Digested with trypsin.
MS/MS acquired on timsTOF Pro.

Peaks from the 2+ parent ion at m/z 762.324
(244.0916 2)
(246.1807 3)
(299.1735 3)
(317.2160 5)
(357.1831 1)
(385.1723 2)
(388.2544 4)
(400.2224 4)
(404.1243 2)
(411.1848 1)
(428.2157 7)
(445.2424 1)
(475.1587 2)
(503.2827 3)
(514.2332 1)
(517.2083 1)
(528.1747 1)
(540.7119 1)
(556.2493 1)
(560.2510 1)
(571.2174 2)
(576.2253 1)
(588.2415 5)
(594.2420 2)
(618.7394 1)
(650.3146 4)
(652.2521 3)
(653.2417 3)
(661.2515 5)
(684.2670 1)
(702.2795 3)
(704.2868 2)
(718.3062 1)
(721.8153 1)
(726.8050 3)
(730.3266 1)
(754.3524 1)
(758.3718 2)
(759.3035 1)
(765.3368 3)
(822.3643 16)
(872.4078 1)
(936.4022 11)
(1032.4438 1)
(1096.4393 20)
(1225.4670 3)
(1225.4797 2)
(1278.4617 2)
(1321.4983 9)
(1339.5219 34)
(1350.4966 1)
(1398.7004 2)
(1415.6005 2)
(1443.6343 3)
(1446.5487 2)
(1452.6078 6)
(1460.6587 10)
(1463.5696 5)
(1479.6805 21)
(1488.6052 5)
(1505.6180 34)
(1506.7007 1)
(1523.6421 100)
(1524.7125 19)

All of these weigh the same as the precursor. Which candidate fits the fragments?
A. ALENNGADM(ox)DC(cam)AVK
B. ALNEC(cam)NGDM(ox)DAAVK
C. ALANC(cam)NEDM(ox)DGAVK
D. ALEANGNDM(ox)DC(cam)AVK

Candidate B: ALNEC(cam)NGDM(ox)DAAVK. Matched fragment ions of the b and y series: 8 for A, 19 for B, 6 for C and 6 for D.

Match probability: 99%
Peak identities: 246.18 y2; 317.22 y3; 388.25 y4; 503.28 y5; 650.31 y6; 765.34 y7; 822.36 y8; 936.40 y9; 1096.44 y10; 1225.48 y11; 1339.52 y12; 1452.61 y13; 726.81 y13++; 299.17 b3; 428.22 b4; 588.24 b5; 702.28 b6; 759.30 b7; 1278.46 b12; 872.41 y9-CH4SO; 1032.44 y10-CH4SO; 1321.50 y12-H2O; 661.25 y12-H2O++; 411.18 b4-NH3; 571.22 b5-NH3; 684.27 b6-H2O; 560.25 a5; 730.33 parent-CH4SO++; 1523.64 parent; 404.12 int(NEC(cam)); 517.21 int(LNEC(cam))